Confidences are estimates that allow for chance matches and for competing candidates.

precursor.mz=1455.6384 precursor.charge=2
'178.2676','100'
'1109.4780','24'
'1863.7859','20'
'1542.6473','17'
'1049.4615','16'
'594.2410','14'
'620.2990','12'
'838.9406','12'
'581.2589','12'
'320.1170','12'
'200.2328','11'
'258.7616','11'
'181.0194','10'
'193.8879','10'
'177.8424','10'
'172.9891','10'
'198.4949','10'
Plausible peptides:
1. YSDVEVPASVTGYSFGSDGDSGTC[+57.0215]SPLR - 60%
Measured neutral mass: 2909.262 Da
Matched peaks: 594.2410: b5, 1049.4615: y10, 1109.4780: y22^2+, 1542.6473: y15, 1863.7859: y18

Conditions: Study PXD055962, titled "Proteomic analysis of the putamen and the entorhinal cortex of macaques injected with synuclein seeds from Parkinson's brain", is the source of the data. Sample conditions: organism: Papio (baboon). Protease used: trypsin. Fragmentation: HCD; instrument: Orbitrap Fusion Lumos.